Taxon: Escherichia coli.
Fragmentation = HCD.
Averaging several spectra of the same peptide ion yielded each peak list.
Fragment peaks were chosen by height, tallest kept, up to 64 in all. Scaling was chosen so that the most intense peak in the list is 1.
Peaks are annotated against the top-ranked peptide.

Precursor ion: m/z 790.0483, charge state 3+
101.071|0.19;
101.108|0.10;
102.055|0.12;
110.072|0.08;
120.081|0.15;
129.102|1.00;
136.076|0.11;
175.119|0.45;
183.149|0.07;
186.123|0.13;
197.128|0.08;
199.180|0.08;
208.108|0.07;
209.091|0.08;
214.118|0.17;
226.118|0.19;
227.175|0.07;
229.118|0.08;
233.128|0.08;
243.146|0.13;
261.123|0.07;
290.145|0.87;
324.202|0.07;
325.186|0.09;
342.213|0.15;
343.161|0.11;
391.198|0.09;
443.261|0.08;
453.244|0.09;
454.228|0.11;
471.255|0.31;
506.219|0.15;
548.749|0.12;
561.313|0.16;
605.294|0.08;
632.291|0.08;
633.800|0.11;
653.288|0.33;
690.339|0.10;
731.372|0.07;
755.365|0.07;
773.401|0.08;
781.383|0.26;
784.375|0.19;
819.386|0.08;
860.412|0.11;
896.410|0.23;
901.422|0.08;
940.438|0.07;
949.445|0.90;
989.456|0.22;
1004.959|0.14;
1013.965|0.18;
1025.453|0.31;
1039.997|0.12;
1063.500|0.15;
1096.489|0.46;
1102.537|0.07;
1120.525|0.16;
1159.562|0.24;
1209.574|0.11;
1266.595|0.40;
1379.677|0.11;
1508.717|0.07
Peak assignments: y1+ (175.12); y2+ (290.15); y4+ (506.22); y5+ (653.29); y6+ (781.38); y6++ (391.20); y7+ (896.41); y8+ (1025.45); y9+ (1096.49); y9++ (548.75); y10+ (1209.57); y10++ (605.29); y11+ (1266.60); y11++ (633.80); y12+ (1379.68); y12++ (690.34); y13+ (1508.72); y14++ (819.39); y16++ (949.45); y17++ (1013.97); y18++ (1063.50); y19++ (1120.53); b2+ (243.15); b3+ (342.21); b4+ (471.26); b6+ (731.37); b7+ (860.41); b8+ (989.46); b9+ (1102.54); b10+ (1159.56); b18++ (1040.00); y16-H2O++ (940.44); y17-H2O++ (1004.96); b2-NH3+ (226.12); b3-H2O+ (324.20); b3-NH3+ (325.19); b4-H2O+ (453.24); b4-NH3+ (454.23); a1+ (101.11); a4+ (443.26); p-NH3+++ (784.38); internal-NV-CO (186.12); internal-NV (214.12); internal-VE (229.12); internal-PY-CO (233.13); internal-PY (261.12); internal-NVE (343.16); internal-PYEEL (632.29); imm. E (102.06); imm. F (120.08); imm. Y (136.08)
Proposed peptide: KNVEPYEELGLAEDKFTDDR, 0.99
Intensity explained: 82%
Bonds covered: 17 of 19
From protein: Arsenate reductase (arsC, P0AB96)
Protein's organism: Escherichia coli